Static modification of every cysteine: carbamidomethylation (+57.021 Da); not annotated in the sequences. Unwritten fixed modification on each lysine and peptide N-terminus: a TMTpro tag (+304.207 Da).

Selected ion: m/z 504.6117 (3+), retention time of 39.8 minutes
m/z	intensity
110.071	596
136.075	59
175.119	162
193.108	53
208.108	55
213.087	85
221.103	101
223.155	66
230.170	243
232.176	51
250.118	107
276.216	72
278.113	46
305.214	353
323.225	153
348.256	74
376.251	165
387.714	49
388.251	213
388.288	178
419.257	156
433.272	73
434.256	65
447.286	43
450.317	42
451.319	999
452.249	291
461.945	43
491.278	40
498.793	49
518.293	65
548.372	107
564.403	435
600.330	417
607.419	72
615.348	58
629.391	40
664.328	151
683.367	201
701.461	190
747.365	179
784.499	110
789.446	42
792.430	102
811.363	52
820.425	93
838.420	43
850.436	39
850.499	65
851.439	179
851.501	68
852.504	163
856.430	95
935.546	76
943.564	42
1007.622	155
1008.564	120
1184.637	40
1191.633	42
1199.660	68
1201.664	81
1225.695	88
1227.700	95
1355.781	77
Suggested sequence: M(+15.99)PDM(+15.99)HIK - 0.99
Modified residues: oxidation on M1 and oxidation on M4
Chemical formula: C53[13C]14H112N12[15N]4O18S2
Calculated mass: 1510.8133 Da
Precursor error: -0.0 ppm
Matched intensity: 44%
Bonds covered: 5 of 6
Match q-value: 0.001
Source protein: AHNAK nucleoprotein (Ahnak, E9Q616)
Protein positions: 4227-4233
Protein's organism: Mus musculus
Ions assigned: 110.071 = Imm-H; 305.214 = cleaved tag; 451.319 = y(1); 452.249 = b(1); 564.403 = y(2); 600.330 = b(3)-CH4SO; 664.328 = b(3); 701.461 = y(3); 747.365 = b(4)-CH4SO; 784.499 = y(4)-CH4SO; 811.363 = b(4)

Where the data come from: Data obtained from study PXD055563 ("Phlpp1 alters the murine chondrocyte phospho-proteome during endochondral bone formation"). The sample was obtained from Mus musculus. Sample conditions: material: chondrocytes; extract: total protein (unenriched); fraction: 02. Digested with trypsin. Which instrument? Orbitrap Fusion Lumos.